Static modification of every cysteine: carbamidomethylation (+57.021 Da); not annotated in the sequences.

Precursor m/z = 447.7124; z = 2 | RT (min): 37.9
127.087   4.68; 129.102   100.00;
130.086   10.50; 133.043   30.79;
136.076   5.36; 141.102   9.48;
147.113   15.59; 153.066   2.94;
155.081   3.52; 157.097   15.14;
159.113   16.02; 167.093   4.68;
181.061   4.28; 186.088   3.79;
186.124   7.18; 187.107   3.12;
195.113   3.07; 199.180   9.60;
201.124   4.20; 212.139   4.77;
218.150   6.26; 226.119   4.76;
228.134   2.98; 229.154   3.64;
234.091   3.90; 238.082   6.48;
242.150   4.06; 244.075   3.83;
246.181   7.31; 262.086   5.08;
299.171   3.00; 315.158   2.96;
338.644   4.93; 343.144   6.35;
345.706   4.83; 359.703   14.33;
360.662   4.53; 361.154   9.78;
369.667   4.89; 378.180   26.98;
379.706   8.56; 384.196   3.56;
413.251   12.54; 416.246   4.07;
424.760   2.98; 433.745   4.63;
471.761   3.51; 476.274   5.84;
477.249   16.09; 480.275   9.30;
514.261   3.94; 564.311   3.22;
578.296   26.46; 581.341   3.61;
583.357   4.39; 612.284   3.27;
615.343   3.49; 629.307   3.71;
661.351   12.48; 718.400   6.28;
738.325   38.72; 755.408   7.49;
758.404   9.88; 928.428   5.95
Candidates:
1) GVCTVCAK | very strong, 99%
Termini: one end was not made by the enzyme; Order not shown by the fragments: G1-V2
Fragment matches:
127.087   4.68 (unknown); 129.102   100.00 (a2+);
130.086   10.50 (y1-NH3+); 133.043   30.79 (imm C(cam));
136.076   5.36 (unknown); 141.102   9.48 (unknown);
147.113   15.59 (y1+); 153.066   2.94 (unknown);
155.081   3.52 (unknown); 157.097   15.14 (b2+);
159.113   16.02 (unknown); 167.093   4.68 (unknown);
181.061   4.28 (unknown); 186.088   3.79 (unknown);
186.124   7.18 (unknown); 187.107   3.12 (unknown);
195.113   3.07 (unknown); 199.180   9.60 (unknown);
201.124   4.20 (y2-NH3+); 212.139   4.77 (unknown);
218.150   6.26 (y2+); 226.119   4.76 (unknown);
228.134   2.98 (unknown); 229.154   3.64 (unknown);
234.091   3.90 (internal-CT-CO); 238.082   6.48 (unknown);
242.150   4.06 (unknown); 244.075   3.83 (internal-CT-H2O);
246.181   7.31 (unknown); 262.086   5.08 (internal-CT);
299.171   3.00 (unknown); 315.158   2.96 (unknown);
338.644   4.93 (unknown); 343.144   6.35 (unknown);
345.706   4.83 (unknown); 359.703   14.33 (unknown);
360.662   4.53 (y6-H2O++); 361.154   9.78 (y3-NH3+);
369.667   4.89 (y6++); 378.180   26.98 (y3+);
379.706   8.56 (unknown); 384.196   3.56 (unknown);
413.251   12.54 (unknown); 416.246   4.07 (unknown);
424.760   2.98 (unknown); 433.745   4.63 (unknown);
471.761   3.51 (unknown); 476.274   5.84 (unknown);
477.249   16.09 (y4+); 480.275   9.30 (unknown);
514.261   3.94 (unknown); 564.311   3.22 (unknown);
578.296   26.46 (y5+); 581.341   3.61 (unknown);
583.357   4.39 (unknown); 612.284   3.27 (unknown);
615.343   3.49 (unknown); 629.307   3.71 (unknown);
661.351   12.48 (unknown); 718.400   6.28 (unknown);
738.325   38.72 (y6+); 755.408   7.49 (unknown);
758.404   9.88 (unknown); 928.428   5.95 (unknown)

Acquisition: Protein digestion was performed with trypsin. Fragmentation was carried out by HCD, with Orbitrap Exploris 480 as the instrument.